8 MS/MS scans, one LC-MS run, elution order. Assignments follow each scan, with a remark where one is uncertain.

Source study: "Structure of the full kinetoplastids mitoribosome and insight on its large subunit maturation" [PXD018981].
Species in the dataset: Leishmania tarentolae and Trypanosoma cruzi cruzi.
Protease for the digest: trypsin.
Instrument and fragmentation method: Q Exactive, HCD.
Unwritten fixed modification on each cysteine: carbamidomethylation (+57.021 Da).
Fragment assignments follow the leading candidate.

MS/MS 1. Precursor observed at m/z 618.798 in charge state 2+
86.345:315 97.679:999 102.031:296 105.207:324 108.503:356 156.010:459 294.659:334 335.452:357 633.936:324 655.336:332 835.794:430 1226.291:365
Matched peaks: none
Assignment: not identified

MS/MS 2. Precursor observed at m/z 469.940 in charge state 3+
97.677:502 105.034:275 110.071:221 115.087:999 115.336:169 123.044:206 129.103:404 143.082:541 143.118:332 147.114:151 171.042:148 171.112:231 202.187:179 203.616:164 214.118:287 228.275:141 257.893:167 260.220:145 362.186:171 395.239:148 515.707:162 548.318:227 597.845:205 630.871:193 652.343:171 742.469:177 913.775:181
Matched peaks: y1 +K (147.114), y9++ (548.318), y10++ +V (597.845), b2 +AA (143.082), b3 +A (214.118), y1-H2O (129.103), a2 (115.087), imm H (110.071)
Assignment: AAAVADKVHRIEK
Reliability: probable
Molecular formula: C61H106N20O18

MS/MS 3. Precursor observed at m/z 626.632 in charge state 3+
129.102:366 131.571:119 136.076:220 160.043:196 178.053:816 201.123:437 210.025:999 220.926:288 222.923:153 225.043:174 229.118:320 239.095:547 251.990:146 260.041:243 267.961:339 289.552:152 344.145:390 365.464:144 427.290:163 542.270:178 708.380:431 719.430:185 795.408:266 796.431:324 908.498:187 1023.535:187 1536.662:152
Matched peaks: y12 (1536.662), b2 +DI (229.118), a2 (201.123), imm Y (136.076)
Assignment: DIIDHNCYRTNGMLR
Reliability: possible

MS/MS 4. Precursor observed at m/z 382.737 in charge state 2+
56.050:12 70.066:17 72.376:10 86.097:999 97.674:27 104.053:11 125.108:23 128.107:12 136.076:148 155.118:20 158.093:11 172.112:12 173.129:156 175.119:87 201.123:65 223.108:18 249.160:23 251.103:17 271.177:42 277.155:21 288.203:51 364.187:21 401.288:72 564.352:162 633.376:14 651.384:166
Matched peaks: y2-NH3 (201.123)
Assignment: KAVFTAK
Reliability: possible

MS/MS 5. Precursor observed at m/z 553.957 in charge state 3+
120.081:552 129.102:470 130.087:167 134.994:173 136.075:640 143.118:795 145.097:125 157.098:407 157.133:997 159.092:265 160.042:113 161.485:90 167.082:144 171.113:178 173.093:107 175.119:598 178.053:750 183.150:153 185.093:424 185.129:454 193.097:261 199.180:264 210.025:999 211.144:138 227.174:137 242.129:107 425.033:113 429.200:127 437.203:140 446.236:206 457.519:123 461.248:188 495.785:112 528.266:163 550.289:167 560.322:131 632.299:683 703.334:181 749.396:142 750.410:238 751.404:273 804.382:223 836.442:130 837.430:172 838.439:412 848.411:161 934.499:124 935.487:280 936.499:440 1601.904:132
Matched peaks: none
Assignment: no confident match

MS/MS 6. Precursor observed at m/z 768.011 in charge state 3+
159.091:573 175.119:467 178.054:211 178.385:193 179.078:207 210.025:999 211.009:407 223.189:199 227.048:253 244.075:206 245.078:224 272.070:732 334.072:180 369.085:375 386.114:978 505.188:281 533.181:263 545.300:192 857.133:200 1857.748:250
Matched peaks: none
Assignment: no reliable match

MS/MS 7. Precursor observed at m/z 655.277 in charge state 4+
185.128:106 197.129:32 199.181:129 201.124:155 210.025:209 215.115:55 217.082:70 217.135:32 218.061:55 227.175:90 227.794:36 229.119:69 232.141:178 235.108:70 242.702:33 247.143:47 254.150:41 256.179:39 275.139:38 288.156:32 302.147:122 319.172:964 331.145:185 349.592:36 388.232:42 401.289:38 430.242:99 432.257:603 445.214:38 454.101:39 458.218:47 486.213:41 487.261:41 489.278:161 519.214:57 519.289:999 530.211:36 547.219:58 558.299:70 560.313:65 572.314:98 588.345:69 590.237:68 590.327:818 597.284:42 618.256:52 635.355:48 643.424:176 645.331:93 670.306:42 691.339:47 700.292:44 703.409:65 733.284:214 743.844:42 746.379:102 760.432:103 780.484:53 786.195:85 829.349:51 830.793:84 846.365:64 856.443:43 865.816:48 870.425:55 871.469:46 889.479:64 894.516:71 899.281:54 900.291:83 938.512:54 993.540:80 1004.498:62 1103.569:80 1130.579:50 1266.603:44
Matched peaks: none
Assignment: no confident match

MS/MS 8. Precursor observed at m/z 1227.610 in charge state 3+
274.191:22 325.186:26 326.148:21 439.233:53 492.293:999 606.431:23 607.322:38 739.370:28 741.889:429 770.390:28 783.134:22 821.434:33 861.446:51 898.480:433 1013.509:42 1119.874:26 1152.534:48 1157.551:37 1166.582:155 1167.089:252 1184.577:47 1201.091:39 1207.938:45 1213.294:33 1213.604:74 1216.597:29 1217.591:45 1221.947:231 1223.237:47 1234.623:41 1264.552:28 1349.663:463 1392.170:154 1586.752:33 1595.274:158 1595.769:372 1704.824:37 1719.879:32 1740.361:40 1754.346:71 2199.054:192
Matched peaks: none
Assignment: not identified